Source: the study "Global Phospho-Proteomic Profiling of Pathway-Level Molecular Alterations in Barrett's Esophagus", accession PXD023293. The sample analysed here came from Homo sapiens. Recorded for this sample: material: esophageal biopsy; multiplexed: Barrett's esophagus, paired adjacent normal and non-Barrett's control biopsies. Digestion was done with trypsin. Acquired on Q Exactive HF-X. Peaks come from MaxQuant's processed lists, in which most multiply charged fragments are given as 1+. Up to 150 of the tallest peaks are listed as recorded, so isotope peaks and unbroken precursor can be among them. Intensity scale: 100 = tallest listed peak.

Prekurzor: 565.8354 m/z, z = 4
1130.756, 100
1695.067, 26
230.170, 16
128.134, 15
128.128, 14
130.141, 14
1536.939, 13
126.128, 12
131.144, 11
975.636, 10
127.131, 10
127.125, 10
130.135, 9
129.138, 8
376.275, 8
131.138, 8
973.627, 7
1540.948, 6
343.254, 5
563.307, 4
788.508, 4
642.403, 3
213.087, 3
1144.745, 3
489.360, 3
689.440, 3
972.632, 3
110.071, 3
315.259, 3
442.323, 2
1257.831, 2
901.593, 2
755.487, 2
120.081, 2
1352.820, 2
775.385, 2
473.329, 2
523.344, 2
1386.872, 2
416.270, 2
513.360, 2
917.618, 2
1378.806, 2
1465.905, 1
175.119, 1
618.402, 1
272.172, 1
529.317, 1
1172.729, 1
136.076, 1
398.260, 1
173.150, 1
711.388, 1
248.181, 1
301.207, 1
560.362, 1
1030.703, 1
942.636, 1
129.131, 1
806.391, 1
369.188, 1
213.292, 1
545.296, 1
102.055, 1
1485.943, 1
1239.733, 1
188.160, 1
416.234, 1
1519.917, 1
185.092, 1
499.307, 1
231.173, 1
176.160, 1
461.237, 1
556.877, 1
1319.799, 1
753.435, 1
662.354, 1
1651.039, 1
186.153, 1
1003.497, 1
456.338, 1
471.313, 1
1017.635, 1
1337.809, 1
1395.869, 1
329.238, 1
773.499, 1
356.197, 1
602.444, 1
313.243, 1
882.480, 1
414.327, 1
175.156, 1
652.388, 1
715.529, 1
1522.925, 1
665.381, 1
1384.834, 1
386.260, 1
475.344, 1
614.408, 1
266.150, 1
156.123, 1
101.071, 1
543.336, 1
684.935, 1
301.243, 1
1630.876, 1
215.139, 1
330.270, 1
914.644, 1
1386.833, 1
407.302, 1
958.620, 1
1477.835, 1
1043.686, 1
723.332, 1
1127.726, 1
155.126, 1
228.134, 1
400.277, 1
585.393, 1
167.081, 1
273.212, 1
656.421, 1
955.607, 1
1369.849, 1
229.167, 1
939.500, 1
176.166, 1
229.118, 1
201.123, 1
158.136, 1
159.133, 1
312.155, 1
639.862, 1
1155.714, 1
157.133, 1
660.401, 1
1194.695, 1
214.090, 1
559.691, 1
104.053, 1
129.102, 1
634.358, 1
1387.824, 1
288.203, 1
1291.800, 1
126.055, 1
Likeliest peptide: [TMT6plex]-VSM[Oxidation]PDVELNLK[TMT6plex]SPK[TMT6plex] 90%
Modifications: a TMT 6/10/11-plex tag on the N-terminus, oxidation on M3, a TMT 6/10/11-plex tag on K11 and a TMT 6/10/11-plex tag on K14
Theoretical neutral mass: 2259.3117 Da
Mass error: +0.4 ppm
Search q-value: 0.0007
Protein: Neuroblast differentiation-associated protein AHNAK (AHNAK, Q09666)
Organism: Homo sapiens
Observed mass: 2259.312 Da
Peaks accounted for:
  102.055 immonium E
  104.053 immonium M
  126.128 tag reporter
  127.125 tag reporter
  127.131 tag reporter
  128.128 tag reporter
  128.134 tag reporter
  129.131 tag reporter
  129.138 tag reporter
  130.135 tag reporter
  130.141 tag reporter
  131.138 tag reporter
  131.144 tag reporter
  230.170 cleaved tag
  231.173 cleaved tag 13C
  272.172 y3-NH3^2
  301.243 a1
  329.238 b1
  376.275 y1
  398.260 b2-H2O
  416.270 b2
  473.329 y2
  499.307 b3-CH4SO
  543.336 y3-NH3
  545.296 b3-H2O
  560.362 y3
  563.307 b3
  684.935 y8-H2O^2
  711.388 b5-CH4SO
  775.385 b5
  917.618 y4
  939.500 b7-CH4SO
  1003.497 b7
  1030.703 y5
  1127.726 y6-NH3
  1144.745 y6
  1257.831 y7
  1369.849 y8-NH3
  1386.872 y8
  1485.943 y9